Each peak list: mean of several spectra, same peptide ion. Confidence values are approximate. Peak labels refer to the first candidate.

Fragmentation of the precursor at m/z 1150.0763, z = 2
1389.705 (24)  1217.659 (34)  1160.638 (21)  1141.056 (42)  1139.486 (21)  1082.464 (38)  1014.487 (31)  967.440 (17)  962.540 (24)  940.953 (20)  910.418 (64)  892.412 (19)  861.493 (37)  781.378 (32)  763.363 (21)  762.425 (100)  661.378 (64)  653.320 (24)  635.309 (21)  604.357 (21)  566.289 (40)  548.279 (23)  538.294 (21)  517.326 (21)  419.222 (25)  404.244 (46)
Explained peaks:
404.244,y4
517.326,y5
604.357,y6
661.378,y7
762.425,y8
861.493,y9
962.540,y10
1160.638,y12
1217.659,y13
1389.705,y15
940.953,y19++
1014.487,y20++
419.222,b4
566.289,b5
653.320,b6
781.378,b7
910.418,b8
967.440,b9
1082.464,b10
1139.486,b11
548.279,b5-H2O
635.309,b6-H2O
763.363,b7-H2O
892.412,b8-H2O
538.294,a5
1141.056,precursor-H2O++
Candidate: GTIFFSQEGDGPTTVTGSISGLK, probability 99%
Mods: none
Molecular formula: C101H159N25O36
Bond coverage: 16 of 22
From protein: Superoxide dismutase [Cu-Zn] 2 (SODCC.1, P11428)
Position in protein: 15-37

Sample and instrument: The biological source of the sample is Zea mays. Dissociation method: CID.